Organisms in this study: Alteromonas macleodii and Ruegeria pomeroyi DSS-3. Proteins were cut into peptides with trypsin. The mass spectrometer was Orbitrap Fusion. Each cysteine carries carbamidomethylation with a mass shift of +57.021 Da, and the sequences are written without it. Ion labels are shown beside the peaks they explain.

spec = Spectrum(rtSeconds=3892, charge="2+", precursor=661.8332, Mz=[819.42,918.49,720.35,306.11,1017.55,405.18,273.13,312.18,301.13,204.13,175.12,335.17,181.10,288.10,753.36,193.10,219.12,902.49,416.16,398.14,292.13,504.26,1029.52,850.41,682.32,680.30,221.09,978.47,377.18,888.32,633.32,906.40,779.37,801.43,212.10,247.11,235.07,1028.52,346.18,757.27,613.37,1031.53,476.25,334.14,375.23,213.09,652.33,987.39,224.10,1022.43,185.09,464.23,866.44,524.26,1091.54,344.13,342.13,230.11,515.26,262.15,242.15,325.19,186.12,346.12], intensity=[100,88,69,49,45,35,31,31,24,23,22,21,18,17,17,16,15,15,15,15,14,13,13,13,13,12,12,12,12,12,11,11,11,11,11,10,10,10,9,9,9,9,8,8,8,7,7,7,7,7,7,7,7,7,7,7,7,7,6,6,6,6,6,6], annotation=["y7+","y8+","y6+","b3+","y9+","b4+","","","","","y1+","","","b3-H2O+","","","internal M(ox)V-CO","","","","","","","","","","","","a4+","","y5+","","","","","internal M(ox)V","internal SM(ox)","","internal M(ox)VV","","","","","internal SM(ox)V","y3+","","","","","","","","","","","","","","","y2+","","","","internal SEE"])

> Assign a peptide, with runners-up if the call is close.
ASM(ox)VVVSEELSR - secure
Looks chimeric with: QTIQAVSESAMR [z=2] - b2+ 230.11, y4+ 464.23, y6+ 680.30, y7+ 779.37, y9+ 978.47, y10+ 1091.54